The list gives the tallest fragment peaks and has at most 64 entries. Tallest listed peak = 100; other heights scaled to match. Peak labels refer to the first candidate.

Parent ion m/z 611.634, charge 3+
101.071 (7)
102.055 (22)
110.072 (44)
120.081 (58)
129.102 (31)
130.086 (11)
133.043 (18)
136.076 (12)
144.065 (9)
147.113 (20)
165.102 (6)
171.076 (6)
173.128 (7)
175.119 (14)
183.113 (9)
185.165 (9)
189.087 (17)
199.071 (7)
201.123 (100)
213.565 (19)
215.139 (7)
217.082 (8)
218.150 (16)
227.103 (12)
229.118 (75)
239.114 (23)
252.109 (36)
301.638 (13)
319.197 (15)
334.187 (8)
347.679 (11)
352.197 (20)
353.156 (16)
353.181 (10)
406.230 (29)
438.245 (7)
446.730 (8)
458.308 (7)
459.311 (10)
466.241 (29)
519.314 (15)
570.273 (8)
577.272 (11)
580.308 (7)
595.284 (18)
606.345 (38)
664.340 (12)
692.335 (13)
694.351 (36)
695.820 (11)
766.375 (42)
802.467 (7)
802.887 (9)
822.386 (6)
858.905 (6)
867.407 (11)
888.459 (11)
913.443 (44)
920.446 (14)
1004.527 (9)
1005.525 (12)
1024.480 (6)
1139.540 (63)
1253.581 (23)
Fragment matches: 147.113 [y1 +K], 218.150 [y2 +A], 319.197 [y3 +T], 406.230 [y4 +S], 519.314 [y5 +L], 606.345 [y6 +S], 766.375 [y7 +C(cam)], 913.443 [y8 +F], 1139.540 [y10 +PE], 570.273 [y10^2], 1253.581 [y11 +N], 695.820 [y12^2 +H], 802.887 [y14^2 +LT], 867.407 [y15^2 +E], 229.118 [b2 +VE], 580.308 [b5 +LTH], 694.351 [b6 +N], 347.679 [b6^2], 920.446 [b8 +PE], 129.102 [y1-H2O], 130.086 [y1-NH3], 1024.480 [y9-H2O], 858.905 [y15-NH3^2], 201.123 [a2], 171.076 [int(ST-H2O)], 189.087 [int(ST)], 215.139 [int(LT)], 227.103 [int(PE)], 239.114 [int(TH)], 252.109 [int(HN)], 334.187 [int(LTH-H2O)], 352.197 [int(LTH)], 353.156 [int(THN)], 466.241 [int(LTHN)], 102.055 [E immonium], 110.072 [H immonium], 120.081 [F immonium], 133.043 [C(cam) immonium]
Proposed peptide: VELTHNPEFC(cam)SLSTAK
Probability: 0.99
Modifications: carbamidomethylation on C10 | Formula: C79H125N21O27S | Calculated monoisotopic mass: 1831.8774 Da | Bonds covered: 13 of 15 | Observed mass: 1831.880 Da

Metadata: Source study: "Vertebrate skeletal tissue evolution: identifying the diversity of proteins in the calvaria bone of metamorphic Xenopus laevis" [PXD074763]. The sample derives from Xenopus laevis. The sample: material: calvaria bone (frontoparietal); time: stage NF60 (metamorphic tadpole). Enzymatic digestion was performed using trypsin. The mass spectrometer used was Q Exactive HF-X, with HCD as the fragmentation method.